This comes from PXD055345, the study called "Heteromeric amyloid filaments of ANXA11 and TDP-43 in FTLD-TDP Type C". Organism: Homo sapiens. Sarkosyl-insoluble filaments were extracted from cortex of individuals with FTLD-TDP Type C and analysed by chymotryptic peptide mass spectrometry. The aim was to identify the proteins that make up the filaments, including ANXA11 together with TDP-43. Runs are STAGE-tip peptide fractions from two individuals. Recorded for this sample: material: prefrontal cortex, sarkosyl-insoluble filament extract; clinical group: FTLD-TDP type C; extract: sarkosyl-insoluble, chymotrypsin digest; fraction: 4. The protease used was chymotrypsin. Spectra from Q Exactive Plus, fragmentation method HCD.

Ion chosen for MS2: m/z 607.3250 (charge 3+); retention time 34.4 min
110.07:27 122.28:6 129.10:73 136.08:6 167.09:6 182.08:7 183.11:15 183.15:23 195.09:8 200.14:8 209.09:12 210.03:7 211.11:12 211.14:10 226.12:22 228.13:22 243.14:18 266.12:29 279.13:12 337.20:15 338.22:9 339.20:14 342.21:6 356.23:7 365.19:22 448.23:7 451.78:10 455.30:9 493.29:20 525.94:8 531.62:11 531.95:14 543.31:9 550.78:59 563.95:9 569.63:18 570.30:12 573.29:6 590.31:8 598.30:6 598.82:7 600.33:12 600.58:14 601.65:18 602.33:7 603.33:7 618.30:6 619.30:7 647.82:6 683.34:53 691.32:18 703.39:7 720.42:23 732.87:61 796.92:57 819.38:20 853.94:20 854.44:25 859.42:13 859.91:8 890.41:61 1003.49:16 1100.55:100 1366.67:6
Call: INKVAGHPLAQNERC(+57.02)L, secure, 99%
Molecular formula: C77H130N26O23S
Monoisotopic mass: 1818.9523 Da
Precursor mass error: +0.5 ppm
Matched intensity: 71%
Cleavages seen: 12 of 15
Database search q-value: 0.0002
From protein: Sorting nexin-3 (SNX3, O60493)
Position in protein: 126-141
Neutral mass: 1818.953 Da
Order taken from the database: N12-E13, R14-L16
Peak identities: 110.07 = imm. H | 167.09 = GH-CO internal | 183.15 = PL-CO internal | 195.09 = GH internal | 200.14 = a2 | 211.11 = b2-NH3 | 211.14 = PL internal | 228.13 = b2 | 243.14 = NK internal | 266.12 = AGH internal | 338.22 = b3-H2O | 339.20 = b3-NH3 | 342.21 = NKV internal | 356.23 = b3 | 365.19 = VAGH internal | 448.23 = y3 | 455.30 = b4 | 531.62 = y14^3 | 531.95 = y14^3+i | 550.78 = y9^2 | 569.63 = y15^3 | 601.65 = precursor-NH3^3 | 619.30 = y10^2 | 647.82 = y11^2 | 683.34 = y12^2 | 691.32 = y5 | 703.39 = b7-NH3 | 720.42 = b7 | 732.87 = y13^2 | 796.92 = y14^2 | 819.38 = y6 | 853.94 = y15^2 | 854.44 = y15^2+i | 890.41 = y7 | 1003.49 = y8 | 1100.55 = y9